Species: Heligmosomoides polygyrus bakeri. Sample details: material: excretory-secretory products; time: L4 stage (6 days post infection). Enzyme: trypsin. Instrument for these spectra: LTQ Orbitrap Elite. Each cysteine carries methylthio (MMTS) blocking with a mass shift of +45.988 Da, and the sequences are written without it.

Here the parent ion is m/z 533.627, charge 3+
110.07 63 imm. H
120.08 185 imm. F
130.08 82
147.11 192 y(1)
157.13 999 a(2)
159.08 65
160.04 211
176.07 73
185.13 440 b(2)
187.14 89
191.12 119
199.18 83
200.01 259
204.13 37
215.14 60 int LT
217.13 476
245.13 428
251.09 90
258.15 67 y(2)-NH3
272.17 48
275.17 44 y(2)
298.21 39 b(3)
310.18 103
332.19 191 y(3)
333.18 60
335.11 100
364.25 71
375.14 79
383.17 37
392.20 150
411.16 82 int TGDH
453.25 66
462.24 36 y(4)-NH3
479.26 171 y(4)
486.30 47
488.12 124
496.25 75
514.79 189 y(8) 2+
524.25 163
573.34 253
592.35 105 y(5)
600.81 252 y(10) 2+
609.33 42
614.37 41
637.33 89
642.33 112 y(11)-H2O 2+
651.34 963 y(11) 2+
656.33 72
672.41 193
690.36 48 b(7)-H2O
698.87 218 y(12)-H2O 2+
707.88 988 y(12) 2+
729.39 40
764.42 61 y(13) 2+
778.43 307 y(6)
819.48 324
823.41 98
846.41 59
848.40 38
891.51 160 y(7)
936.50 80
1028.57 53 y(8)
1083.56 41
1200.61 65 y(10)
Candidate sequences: {"ALLTGDHIWLFGQK": "firm, 99%"}
Calculated monoisotopic mass: 1597.8617 Da
Backbone bonds with an ion: 12 of 13
From protein: LLGL domain-containing protein (HPBE_LOCUS19016, A0A183GAH0)
Protein's organism: Heligmosomoides polygyrus
Observed mass: 1597.859 Da
Specificity: one end was not made by the enzyme